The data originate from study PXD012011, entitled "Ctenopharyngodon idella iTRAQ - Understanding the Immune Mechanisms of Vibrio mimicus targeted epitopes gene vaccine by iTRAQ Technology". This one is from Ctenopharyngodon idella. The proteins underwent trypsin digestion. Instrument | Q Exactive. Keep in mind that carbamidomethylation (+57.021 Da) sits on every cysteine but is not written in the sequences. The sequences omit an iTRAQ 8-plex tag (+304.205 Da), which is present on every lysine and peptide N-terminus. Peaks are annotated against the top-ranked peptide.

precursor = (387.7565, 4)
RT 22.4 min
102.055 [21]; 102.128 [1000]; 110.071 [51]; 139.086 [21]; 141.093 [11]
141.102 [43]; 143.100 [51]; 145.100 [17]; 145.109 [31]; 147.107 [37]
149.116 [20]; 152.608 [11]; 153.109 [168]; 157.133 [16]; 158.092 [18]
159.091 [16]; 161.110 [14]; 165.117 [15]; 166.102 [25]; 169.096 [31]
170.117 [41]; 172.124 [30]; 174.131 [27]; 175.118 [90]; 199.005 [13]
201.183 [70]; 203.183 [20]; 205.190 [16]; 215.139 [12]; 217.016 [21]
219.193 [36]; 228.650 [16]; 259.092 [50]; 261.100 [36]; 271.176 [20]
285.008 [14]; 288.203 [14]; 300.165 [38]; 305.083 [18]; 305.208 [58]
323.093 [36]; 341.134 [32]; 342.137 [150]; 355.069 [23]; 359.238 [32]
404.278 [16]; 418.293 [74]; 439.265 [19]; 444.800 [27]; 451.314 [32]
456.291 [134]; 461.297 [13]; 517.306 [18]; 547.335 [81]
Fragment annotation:
* 175.118 = y1
* 288.203 = y2
* 359.238 = y3
* 456.291 = y4
* 228.650 = y4++
* 444.800 = y5++
* 418.293 = b1
* 547.335 = b2
* 158.092 = y1-NH3
* 271.176 = y2-NH3
* 439.265 = y4-NH3
* 102.055 = imm E
Peptide: LEIKPAIR [confident]
Molecular formula: C57[13C]14H126N18[15N]2O17
Precursor mass error: -3.3 ppm
Matched intensity: 19%
Protein match: mitogen-activated protein kinase kinase (A0A5A4CYM4)
Residues: 49-56
Species: Ctenopharyngodon idella
Observed mass: 1546.997 Da
Residues the ladder does not order: none